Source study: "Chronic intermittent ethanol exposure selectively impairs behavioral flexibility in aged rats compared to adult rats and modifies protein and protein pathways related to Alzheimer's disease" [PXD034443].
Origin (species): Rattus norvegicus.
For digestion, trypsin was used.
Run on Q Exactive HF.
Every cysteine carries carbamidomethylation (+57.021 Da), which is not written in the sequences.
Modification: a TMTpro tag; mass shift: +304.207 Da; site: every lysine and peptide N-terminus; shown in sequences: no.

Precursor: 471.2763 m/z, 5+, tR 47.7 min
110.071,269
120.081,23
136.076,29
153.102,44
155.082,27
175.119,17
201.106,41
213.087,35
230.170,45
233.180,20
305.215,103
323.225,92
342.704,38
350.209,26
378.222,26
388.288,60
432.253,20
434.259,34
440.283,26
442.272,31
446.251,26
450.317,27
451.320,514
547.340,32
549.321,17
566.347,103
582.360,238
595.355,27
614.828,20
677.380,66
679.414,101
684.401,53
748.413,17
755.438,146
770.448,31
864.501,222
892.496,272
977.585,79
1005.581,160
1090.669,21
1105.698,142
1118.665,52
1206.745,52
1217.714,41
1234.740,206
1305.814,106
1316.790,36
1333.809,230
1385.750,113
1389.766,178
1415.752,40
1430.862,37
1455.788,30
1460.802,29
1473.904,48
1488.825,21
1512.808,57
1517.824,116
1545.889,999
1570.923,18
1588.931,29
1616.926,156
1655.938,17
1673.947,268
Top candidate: KRPDEVPDAGPMK - confident
Theoretical neutral mass: 2351.3453 Da
Error: -0.1 ppm
Cleavages seen: 9 of 12
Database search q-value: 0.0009
Protein match: Neuroplastin (Nptn, P97546)
Taxon: Rattus norvegicus
Residues whose order the peaks leave open: K1-D4
Annotation: 155.082 internal GP, 213.087 internal PD, 305.215 cleaved tag, 451.320 y1, 582.360 y2, 679.414 y3, 1105.698 b4, 1206.745 a5, 1217.714 b5-NH3, 1234.740 b5, 1305.814 a6, 1316.790 b6-NH3, 1333.809 b6, 1430.862 b7, 1545.889 b8, 1588.931 a9, 1616.926 b9, 1655.938 b10-H2O, 1673.947 b10